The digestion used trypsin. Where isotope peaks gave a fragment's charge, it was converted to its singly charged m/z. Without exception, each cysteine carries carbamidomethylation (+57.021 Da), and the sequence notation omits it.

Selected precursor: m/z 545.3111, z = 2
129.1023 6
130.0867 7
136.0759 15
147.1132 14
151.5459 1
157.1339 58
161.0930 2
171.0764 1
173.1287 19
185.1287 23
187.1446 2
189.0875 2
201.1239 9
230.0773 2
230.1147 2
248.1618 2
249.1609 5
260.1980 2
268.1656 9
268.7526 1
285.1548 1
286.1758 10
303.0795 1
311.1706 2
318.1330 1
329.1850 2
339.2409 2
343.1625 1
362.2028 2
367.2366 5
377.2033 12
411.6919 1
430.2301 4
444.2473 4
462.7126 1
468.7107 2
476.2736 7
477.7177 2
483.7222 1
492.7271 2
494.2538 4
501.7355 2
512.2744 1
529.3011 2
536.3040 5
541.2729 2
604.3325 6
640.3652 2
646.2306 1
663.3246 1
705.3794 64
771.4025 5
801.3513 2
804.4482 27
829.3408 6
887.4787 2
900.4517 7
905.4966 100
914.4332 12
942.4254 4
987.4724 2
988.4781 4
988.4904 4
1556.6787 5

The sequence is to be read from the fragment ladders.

The precursor, m/z 545.3111 with charge state 2+, has neutral mass 1088.608 Da.

y ladder from the C-terminus, baseline water + proton = 19.018:
y1 147.1132: +128.0954 = K
y3 377.2033: +230.0901 = a mass that would fit E + T, or M + V
y4 476.2736: +99.0703 = V
y5 604.3325: +128.0589 = Q
y6 705.3794: +101.0469 = T
y7 804.4482: +99.0688 = V
y8 905.4966: +101.0484 = T
Subtract the last y ion from the whole peptide (MH+): 184.12 = a mass that would fit A + L/I

In the b series, reading runs from the N-terminus and begins at a proton (1.007):
b2 185.1287: +184.1214 = a mass that would fit A + L/I
b3 286.1758: +101.0471 = T

So far the sequence reads {184.1214}TVTQV{230.0901}K, with masses in place of the unread parts.

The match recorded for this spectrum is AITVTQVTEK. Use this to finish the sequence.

AI accounts for the 184.1214 gap (calc. 184.121).
TE accounts for the 230.0901 gap (calc. 230.090).
Whole peptide: calculated 1088.608 Da, measured 1088.608.

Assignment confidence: 99%
Assigned peaks:
m/z 147.11: y_1
m/z 377.20: y_3
m/z 476.27: y_4
m/z 604.33: y_5
m/z 705.38: y_6
m/z 804.45: y_7
m/z 905.50: y_8
m/z 185.13: b_2
m/z 286.18: b_3
m/z 129.10: y_1-H2O
m/z 130.09: y_1-NH3
m/z 887.48: y_8-H2O
m/z 444.25: y_8-H2O 2+
m/z 268.17: b_3-H2O
m/z 367.24: b_4-H2O
m/z 157.13: a_2
m/z 536.30: parent-H2O 2+
m/z 173.13: int. TV-CO
m/z 201.12: int. TV
m/z 230.11: int. TQ
m/z 311.17: int. VTQ-H2O
m/z 329.19: int. VTQ
m/z 430.23: int. TVTQ